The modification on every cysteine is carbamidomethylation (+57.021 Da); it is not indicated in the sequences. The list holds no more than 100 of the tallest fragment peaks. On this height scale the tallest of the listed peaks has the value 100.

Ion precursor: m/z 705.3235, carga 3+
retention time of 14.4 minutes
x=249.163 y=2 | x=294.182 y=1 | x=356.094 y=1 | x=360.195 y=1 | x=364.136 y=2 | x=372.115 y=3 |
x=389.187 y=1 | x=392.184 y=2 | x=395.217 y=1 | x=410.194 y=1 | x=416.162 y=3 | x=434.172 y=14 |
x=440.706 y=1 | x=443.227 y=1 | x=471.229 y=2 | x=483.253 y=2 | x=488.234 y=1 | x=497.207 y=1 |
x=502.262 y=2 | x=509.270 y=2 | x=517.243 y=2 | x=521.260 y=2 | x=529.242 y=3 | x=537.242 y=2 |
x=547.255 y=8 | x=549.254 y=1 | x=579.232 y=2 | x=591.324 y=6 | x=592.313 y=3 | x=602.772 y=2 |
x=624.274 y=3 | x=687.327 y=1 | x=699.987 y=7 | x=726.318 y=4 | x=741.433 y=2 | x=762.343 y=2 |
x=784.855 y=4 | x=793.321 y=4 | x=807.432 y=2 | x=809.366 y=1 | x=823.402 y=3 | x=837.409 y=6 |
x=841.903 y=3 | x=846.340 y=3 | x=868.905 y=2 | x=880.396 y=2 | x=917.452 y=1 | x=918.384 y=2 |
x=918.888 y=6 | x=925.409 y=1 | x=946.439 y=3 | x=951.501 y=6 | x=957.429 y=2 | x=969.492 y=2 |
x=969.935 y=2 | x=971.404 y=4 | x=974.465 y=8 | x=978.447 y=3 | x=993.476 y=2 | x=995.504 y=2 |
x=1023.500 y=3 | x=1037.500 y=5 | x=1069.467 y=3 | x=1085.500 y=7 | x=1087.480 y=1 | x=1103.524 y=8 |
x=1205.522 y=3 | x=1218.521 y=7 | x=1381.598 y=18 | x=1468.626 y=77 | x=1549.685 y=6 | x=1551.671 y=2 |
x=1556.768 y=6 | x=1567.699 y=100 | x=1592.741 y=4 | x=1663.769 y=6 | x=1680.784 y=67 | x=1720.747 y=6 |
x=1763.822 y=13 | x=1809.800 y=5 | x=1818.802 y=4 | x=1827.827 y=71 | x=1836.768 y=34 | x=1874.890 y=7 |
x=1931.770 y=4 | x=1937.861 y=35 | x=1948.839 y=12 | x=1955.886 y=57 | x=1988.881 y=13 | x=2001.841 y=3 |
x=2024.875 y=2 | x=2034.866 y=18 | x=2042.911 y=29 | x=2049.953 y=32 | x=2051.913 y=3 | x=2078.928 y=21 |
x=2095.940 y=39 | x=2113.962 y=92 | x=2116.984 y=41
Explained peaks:
y_2: 294.18
y_4: 509.27
y_7: 837.41
y_8: 974.47
y_9: 1103.52
y_10: 1218.52
y_11: 1381.60
y_12: 1468.63
y_13: 1567.70
y_14: 1680.78
y_15: 1827.83
y_16: 1955.89
y_16(2+): 978.45
y_17: 2042.91
b_4: 434.17
b_5: 547.26
y_8-NH3: 957.43
y_9-H2O: 1085.50
y_12-NH3(2+): 726.32
y_13-H2O: 1549.69
y_14-NH3: 1663.77
y_15-CH4SO: 1763.82
y_15-H2O: 1809.80
y_16-H2O: 1937.86
y_16-CH4SO(2+): 946.44
y_16-NH3(2+): 969.94
y_17-H2O: 2024.88
b_4-H2O: 416.16
b_5-CH4SO: 483.25
b_5-H2O: 529.24
internal-M(+15.99)IV: 360.20
internal-QM(+15.99)I: 389.19
Ranking:
1. ASQM(+15.99)IVSYDEHDVNNTFK | almost certain
Matched intensity: 55%
Backbone bonds with an ion: 13 of 17
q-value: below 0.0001
Protein's organism: Mus musculus
Neutral mass: 2112.949 Da
Probably mixed in: YIDEYRNDYCEGYVPR (3+), giving b_3 392.18, y_5 591.32, y_7 880.40, y_13 1720.75, y_15 1948.84

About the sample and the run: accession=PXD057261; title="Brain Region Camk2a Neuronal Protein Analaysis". Source organism: Mus musculus. Recorded for this sample: extract: BONCAT-labelled protein enrichment (DBCO beads). Digestion protease: trypsin. Spectra were acquired on timsTOF Pro.